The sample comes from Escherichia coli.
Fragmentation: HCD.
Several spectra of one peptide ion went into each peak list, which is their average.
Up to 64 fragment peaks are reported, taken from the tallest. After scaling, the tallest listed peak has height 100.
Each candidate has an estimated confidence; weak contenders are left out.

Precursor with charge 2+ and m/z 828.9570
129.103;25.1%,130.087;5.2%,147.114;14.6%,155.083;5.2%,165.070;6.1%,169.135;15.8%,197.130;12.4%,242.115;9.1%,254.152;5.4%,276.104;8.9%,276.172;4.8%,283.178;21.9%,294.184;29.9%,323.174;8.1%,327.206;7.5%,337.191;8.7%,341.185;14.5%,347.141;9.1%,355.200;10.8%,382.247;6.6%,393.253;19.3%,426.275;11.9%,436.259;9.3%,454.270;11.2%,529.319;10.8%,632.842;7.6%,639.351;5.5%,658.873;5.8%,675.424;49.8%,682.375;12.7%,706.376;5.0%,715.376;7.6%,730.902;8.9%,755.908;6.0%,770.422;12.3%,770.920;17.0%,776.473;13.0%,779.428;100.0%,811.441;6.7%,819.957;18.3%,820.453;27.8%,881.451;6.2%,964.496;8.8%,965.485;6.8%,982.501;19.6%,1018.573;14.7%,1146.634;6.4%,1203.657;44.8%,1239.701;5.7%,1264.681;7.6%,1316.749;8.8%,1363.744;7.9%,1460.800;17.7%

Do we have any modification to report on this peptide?
No modifications to list.

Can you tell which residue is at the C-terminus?
Residue: lysine (K).

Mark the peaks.
y1 +K (147.114) | y2 +F (294.184) | y3 +V (393.253) | y6 +PGK (675.424) | y7 +T (776.473) | y9 +NQ (1018.573) | y10 +Q (1146.634) | y11 +G (1203.657) | y12 +I (1316.749) | y12(2+) (658.873) | y14 +GS (1460.800) | y14(2+) (730.902) | y15(2+) +P (779.428) | b2 +VP (197.130) | b3 +G (254.152) | b4 +S (341.185) | b5 +I (454.270) | b7 +GQ (639.351) | b9 +NQ (881.451) | b10 +T (982.501) | b13 +PGK (1264.681) | b13(2+) (632.842) | b14 +V (1363.744) | b14(2+) (682.375) | b15(2+) +F (755.908) | y1-H2O (129.103) | y1-NH3 (130.087) | y2-H2O (276.172) | y15-H2O(2+) (770.422) | y15-NH3(2+) (770.920) | b4-H2O (323.174) | b5-H2O (436.259) | b10-H2O (964.496) | b10-NH3 (965.485) | a2 (169.135) | a5 (426.275) | parent-H2O(2+) (819.957) | parent-NH3(2+) (820.453) | PG internal (155.083) | PGS internal (242.115) | PGK internal (283.178) | PGSI internal (355.200) | PGKV internal (382.247) | PGKVF internal (529.319)

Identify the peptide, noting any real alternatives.
* VPGSIGQNQTPGKVFK: 0.99

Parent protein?
Large ribosomal subunit protein uL3 (rplC, P60438), residues 142 to 157.

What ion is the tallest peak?
The ion observed at m/z 779.428 is y15(2+). It represents the last 15 residues (PGSIGQNQTPGKVFK), charge 2+.